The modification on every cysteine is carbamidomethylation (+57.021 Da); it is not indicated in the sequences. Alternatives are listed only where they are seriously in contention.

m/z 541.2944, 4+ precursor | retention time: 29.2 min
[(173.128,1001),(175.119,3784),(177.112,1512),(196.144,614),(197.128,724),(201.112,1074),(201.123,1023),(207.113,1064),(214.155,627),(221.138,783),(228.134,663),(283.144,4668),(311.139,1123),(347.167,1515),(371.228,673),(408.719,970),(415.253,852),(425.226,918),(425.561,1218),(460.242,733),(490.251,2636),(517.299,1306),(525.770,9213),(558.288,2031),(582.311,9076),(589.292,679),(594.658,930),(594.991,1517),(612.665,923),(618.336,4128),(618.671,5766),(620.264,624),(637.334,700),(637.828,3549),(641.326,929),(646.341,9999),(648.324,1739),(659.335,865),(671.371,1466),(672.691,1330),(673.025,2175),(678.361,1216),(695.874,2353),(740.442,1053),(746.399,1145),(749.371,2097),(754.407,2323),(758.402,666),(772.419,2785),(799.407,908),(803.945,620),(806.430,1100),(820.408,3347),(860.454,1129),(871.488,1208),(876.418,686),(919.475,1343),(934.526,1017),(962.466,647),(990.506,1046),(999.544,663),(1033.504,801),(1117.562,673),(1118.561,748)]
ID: LSNKDITVQIAYARIEGDR
Confidence: confident
Mods: none | Formula: C93H156N28O31 | Calculated mass: 2161.1491 Da | Explained intensity: 53%
Annotated peaks:
175.119,y1
347.167,y3
589.292,y5
408.719,y7++
490.251,y8++
525.770,y9++
582.311,y10++
646.341,y11++
695.874,y12++
746.399,y13++
860.454,y15++
201.123,b2
558.288,b5
671.371,b6
772.419,b7
871.488,b8
999.544,b9
799.407,y7-NH3
962.466,y8-NH3
1033.504,y9-NH3
637.334,y11-H2O++
637.828,y11-NH3++
754.407,b7-H2O
173.128,a2
228.134,int. VQ

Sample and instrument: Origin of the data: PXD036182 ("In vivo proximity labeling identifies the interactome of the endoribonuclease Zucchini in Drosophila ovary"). Material from Drosophila melanogaster was analysed. Recorded for this sample: material: ovary; extract: streptavidin-enriched biotinylated peptides. Peptides were generated by digestion with trypsin. Which instrument and fragmentation? Orbitrap Eclipse and HCD.